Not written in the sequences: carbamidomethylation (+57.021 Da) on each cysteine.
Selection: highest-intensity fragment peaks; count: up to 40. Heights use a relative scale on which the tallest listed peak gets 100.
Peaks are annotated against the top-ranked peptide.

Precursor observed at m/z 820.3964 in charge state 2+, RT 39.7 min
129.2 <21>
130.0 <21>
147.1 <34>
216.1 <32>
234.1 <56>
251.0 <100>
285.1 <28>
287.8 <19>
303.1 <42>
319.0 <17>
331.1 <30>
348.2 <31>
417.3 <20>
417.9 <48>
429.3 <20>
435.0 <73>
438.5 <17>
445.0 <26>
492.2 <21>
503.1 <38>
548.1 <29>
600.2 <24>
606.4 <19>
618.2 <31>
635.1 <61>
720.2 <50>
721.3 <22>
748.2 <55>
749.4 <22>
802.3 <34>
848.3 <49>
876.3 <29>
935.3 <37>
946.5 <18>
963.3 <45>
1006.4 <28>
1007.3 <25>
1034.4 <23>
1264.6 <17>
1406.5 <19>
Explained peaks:
147.1 y1
234.1 y2
348.2 y3
492.2 y5
503.1 y10(2+)
548.1 b4
635.1 b5
748.2 b6
876.3 b7
963.3 b8
1034.4 b9
1406.5 b13
130.0 y1-NH3
331.1 y3-NH3
417.9 b3-NH3
618.2 b5-NH3
720.2 a6
1006.4 a9
435.0 b3 or y4
749.4 b6 M+1
ID: M[+31.9898]RDLSLQSANGSNSK
Assignment confidence: fair, 70%
Alternatives: other, speculative, 30%

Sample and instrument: The study's record names Vibrio cholerae O1 biovar El Tor str. N16961 and Vibrio phage ICP1_2006_E. Peptides were generated by digestion with trypsin. Note that the data were acquired on Orbitrap Fusion Lumos with HCD fragmentation. The fragment scans are low resolution (about ±0.5 m/z).